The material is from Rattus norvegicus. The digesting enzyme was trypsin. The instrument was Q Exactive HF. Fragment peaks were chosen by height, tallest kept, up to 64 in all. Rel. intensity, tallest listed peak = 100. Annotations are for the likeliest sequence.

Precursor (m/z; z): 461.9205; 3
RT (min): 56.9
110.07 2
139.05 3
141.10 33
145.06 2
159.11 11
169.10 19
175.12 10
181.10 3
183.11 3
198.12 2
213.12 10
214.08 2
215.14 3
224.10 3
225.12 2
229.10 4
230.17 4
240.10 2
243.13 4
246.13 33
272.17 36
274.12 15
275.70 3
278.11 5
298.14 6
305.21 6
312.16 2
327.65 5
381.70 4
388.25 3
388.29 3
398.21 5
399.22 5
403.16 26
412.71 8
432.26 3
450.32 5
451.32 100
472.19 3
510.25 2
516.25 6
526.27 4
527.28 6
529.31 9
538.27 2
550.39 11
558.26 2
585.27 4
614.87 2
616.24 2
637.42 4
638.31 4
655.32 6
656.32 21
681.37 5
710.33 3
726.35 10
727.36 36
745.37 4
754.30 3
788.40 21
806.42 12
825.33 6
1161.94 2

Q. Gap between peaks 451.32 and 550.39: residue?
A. With a residue mass of 99.07, valine (V) matches the gap of 99.07.

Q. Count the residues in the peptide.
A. 10 residues in total.

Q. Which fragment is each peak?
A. a2+ = 246.13 | b2+ = 274.12 | y2++ = 275.70 | tag ion = 305.21 | b3+ = 403.16 | y1+ = 451.32 | b4+ = 516.25 | y2+ = 550.39 | b5-H2O+ = 585.27 | y3+ = 637.42

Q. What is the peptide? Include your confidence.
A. C[+57.0215]IELSSGSVK[+304.2071] (99%)

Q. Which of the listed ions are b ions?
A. b2, b3 and b4.